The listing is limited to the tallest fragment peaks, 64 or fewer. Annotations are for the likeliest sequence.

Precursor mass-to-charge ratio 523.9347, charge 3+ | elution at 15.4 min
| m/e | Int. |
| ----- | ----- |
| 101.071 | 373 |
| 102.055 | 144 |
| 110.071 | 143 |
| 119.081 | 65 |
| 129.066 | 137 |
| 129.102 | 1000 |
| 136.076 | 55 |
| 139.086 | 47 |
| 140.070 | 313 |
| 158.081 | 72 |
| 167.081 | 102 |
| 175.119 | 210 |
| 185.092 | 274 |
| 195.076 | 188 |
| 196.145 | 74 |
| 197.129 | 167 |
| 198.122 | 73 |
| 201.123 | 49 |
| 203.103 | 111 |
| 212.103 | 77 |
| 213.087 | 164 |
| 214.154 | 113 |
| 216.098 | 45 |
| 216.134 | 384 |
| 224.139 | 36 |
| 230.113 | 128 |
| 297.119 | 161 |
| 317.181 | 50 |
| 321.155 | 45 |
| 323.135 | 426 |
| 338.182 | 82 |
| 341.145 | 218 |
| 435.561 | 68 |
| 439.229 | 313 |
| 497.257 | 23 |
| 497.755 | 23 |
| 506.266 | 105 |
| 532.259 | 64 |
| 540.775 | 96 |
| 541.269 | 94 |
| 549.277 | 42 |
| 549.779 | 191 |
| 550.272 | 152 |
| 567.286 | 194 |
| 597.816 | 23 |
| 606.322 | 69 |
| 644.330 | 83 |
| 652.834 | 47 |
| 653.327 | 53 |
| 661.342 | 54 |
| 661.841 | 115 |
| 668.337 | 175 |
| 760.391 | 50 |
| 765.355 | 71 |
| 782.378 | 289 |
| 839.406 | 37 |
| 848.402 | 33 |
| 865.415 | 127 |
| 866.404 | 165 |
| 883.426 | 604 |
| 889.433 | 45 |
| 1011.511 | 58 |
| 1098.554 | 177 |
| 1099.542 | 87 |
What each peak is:
175.119	y1
338.182	y2
439.229	y3
567.286	y4
668.337	y5
782.378	y6
883.426	y7
1011.511	y8
506.266	y8²⁺
1098.554	y9
549.779	y9²⁺
606.322	y10²⁺
321.155	y2-NH3
549.277	y4-H2O
765.355	y6-NH3
865.415	y7-H2O
866.404	y7-NH3
497.257	y8-H2O²⁺
497.755	y8-NH3²⁺
540.775	y9-H2O²⁺
661.342	y11-H2O²⁺
661.841	y11-NH3²⁺
213.087	b2-H2O
341.145	b3-H2O
102.055	a1
203.103	a2
198.122	int. SK-H2O
201.123	int. IS
212.103	int. TQ-H2O
216.098	int. TN
216.134	int. SK
230.113	int. TQ
317.181	int. SKT
101.071	imm Q
136.076	imm Y
Top hit: ETQISKTNTQTYR
Est. probability: 0.99
Mods: none; Elemental formula: C65H108N20O25; Mass error: +1.8 ppm; Measured neutral mass: 1568.782 Da

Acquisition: Sample origin: Homo sapiens. Recorded for this sample: strain: EBV-transformed B-lymphoblastoid cell line; material: cells; medium: RPMI with 10% fetal calf serum; extract: HLA-DQ bound peptides, anti-DQ affinity purification and acid elution; method: nano-LC C18, Q Exactive data-dependent acquisition, positive mode. Ions fragmented via HCD.